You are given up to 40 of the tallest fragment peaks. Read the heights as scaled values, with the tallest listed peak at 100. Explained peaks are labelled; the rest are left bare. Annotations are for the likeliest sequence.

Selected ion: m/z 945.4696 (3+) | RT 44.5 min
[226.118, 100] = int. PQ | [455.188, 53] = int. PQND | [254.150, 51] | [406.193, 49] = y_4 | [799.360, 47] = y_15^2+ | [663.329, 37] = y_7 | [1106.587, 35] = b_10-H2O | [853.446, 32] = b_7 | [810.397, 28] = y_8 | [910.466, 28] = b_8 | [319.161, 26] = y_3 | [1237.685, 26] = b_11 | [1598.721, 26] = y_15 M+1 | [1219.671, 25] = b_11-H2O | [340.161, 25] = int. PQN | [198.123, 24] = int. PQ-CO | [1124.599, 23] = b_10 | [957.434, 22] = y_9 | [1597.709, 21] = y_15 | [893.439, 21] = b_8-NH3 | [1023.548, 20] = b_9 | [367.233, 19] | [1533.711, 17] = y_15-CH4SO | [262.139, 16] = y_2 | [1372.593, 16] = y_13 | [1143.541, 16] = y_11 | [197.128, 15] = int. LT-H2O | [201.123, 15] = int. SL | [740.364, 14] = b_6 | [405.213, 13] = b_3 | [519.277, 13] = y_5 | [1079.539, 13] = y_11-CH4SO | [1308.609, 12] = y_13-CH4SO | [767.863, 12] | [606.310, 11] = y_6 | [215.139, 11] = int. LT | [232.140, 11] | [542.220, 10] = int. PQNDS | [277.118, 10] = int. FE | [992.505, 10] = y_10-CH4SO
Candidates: {"KFESTFLGLTIPQNDSVM(+15.99)FGSLSGDK": "99%"}
Error: +0.9 ppm
Stretches of unproven order: K1-E3, S4-F6, P12-Q13, N14-D15, S16-V17, D25-K26

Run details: The digestion used trypsin. Tandem mass spectra were obtained on Q Exactive by means of HCD fragmentation.